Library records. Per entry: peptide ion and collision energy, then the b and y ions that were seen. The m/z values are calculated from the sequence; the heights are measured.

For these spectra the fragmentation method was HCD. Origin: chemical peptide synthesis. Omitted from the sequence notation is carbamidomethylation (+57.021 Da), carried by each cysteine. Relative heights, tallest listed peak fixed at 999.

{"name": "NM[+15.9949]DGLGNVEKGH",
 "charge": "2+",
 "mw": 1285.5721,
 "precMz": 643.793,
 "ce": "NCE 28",
 "m_z": [156.08, 213.10, 262.09, 341.19, 377.11, 434.13, 455.74, 470.24, 513.25, 547.22, 569.30, 586.77, 683.35, 718.28, 740.37, 817.35, 853.45, 910.47, 1025.50, 1131.51],
 "I": [611, 462, 683, 432, 295, 298, 75, 315, 155, 159, 192, 252, 185, 71, 884, 81, 215, 612, 999, 109],
 "ion": ["y_1", "y_2", "b_2", "y_3", "b_3", "b_4", "y_9²⁺", "y_4", "y_10²⁺", "b_5", "y_5", "y_11²⁺", "y_6", "b_7", "y_7", "b_8", "y_8", "y_9", "y_10", "b_11"]}

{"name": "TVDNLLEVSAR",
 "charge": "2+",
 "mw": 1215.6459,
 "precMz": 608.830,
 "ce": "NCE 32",
 "m_z": [175.12, 201.12, 246.16, 316.15, 333.19, 430.19, 432.26, 543.28, 561.30, 656.36, 674.38, 785.40, 787.47, 901.51, 1016.54, 1115.61],
 "I": [77, 382, 49, 121, 177, 83, 269, 150, 541, 27, 924, 4, 212, 245, 999, 15],
 "ion": ["y_1", "b_2", "y_2", "b_3", "y_3", "b_4", "y_4", "b_5", "y_5", "b_6", "y_6", "b_7", "y_7", "y_8", "y_9", "y_10"]}

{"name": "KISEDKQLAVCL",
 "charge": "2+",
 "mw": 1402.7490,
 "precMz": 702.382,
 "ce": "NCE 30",
 "m_z": [132.10, 242.19, 292.13, 329.22, 391.20, 415.22, 416.24, 458.26, 462.24, 471.77, 507.28, 538.28, 556.82, 573.29, 575.32, 636.83, 638.33, 703.38, 829.44, 831.48, 942.53, 946.50, 1013.56, 1075.55, 1112.63, 1162.58, 1272.66, 1275.66],
 "I": [17, 79, 999, 27, 122, 7, 6, 43, 23, 16, 94, 11, 149, 129, 18, 140, 10, 17, 55, 30, 112, 27, 196, 18, 382, 137, 9, 34],
 "ion": ["y_1", "b_2", "y_2", "b_3", "y_3", "b_7²⁺", "y_7²⁺", "b_4", "y_4", "b_8²⁺", "b_9²⁺", "y_9²⁺", "b_10²⁺", "b_5", "y_5", "b_11²⁺", "y_11²⁺", "y_6", "b_7", "y_7", "b_8", "y_8", "b_9", "y_9", "b_10", "y_10", "b_11", "y_11"]}

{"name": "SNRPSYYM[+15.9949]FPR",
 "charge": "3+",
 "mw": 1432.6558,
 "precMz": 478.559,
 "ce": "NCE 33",
 "m_z": [136.59, 175.12, 179.60, 202.08, 210.12, 271.64, 272.17, 283.64, 353.17, 358.18, 365.17, 419.24, 434.70, 446.70, 455.24, 508.22, 538.75, 542.27, 566.28, 616.80, 673.82, 705.33, 729.34, 868.39, 892.40, 979.43, 1015.43],
 "I": [17, 367, 18, 50, 29, 30, 499, 22, 53, 275, 105, 999, 85, 10, 27, 38, 18, 538, 859, 143, 128, 989, 337, 303, 25, 30, 46],
 "ion": ["y_2²⁺", "y_1", "b_3²⁺", "b_2", "y_3²⁺", "b_5²⁺", "y_2", "y_4²⁺", "b_6²⁺", "b_3", "y_5²⁺", "y_3", "b_7²⁺", "y_6²⁺", "b_4", "b_8²⁺", "y_8²⁺", "b_5", "y_4", "y_9²⁺", "y_10²⁺", "b_6", "y_5", "b_7", "y_6", "y_7", "b_8"]}